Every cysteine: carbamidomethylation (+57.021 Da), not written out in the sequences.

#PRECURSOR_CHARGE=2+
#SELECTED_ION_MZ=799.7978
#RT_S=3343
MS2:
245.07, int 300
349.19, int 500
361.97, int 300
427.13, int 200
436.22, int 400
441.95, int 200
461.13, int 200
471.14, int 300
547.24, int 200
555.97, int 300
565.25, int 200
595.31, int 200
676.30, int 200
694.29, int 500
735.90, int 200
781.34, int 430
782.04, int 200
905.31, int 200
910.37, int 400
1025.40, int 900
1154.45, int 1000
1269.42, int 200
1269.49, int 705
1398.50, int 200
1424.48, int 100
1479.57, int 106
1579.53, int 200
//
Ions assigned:
349.19,y3 +SSR
436.22,y4 +S
565.25,y5 +E
694.29,y6 +E
781.34,y7 +S
910.37,y8 +E
1025.40,y9 +D
1154.45,y10 +E
1269.49,y11 +D
1398.50,y12 +E
905.31,b8
1424.48,b13
547.24,y5-H2O
676.30,y6-H2O
Sequence: EAEDEDESEESSSR
Est. probability: 99%
Alternative assignments: none
Explained intensity: 67% | Precursor neutral mass: 1597.581 Da

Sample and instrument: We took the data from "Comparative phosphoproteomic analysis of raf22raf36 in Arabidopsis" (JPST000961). The sample material stems from Arabidopsis thaliana. Digestion enzyme: trypsin. These spectra were measured on TripleTOF 5600.